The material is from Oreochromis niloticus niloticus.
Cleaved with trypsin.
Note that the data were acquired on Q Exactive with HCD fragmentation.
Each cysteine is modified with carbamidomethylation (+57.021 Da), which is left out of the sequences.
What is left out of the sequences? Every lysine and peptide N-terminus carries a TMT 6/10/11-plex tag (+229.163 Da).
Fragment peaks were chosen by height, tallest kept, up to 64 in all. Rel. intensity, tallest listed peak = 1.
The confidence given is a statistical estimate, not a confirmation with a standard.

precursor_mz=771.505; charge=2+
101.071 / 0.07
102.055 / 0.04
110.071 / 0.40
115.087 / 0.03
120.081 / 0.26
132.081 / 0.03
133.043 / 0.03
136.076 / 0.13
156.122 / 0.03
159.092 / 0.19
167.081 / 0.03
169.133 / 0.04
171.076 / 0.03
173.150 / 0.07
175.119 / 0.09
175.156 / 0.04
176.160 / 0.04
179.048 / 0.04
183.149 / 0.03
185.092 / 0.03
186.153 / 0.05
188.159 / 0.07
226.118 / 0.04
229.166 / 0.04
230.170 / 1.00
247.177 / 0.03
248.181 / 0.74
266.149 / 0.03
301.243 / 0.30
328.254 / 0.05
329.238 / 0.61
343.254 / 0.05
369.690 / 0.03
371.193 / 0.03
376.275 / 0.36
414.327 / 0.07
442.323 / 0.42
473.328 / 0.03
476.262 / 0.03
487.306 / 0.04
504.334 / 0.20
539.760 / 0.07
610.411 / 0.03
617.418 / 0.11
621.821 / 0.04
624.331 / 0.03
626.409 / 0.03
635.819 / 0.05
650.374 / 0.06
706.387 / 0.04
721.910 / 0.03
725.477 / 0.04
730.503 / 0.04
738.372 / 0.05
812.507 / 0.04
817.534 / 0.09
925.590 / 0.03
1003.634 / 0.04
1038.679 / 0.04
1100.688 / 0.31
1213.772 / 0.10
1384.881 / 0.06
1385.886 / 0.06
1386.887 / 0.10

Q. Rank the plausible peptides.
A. VLPSVSLLQK
Estimated probability: 99%

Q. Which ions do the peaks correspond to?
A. 376.28 y1 | 504.33 y2 | 617.42 y3 | 730.50 y4 | 817.53 y5 | 1003.63 y7 | 1100.69 y8 | 1213.77 y9 | 329.24 b1 | 442.32 b2 | 626.41 b4 | 725.48 b5 | 812.51 b6 | 925.59 b7 | 1038.68 b8 | 487.31 y2-NH3 | 301.24 a1 | 414.33 a2 | 371.19 internal-PSVS | 101.07 imm. Q | 230.17 whole tag

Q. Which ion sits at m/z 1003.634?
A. That peak, m/z 1003.634, is y7: the last 7 residues (SVSLLQK), charge 1+.

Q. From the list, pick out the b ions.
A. b1, b2, b4, b5, b6, b7 and b8.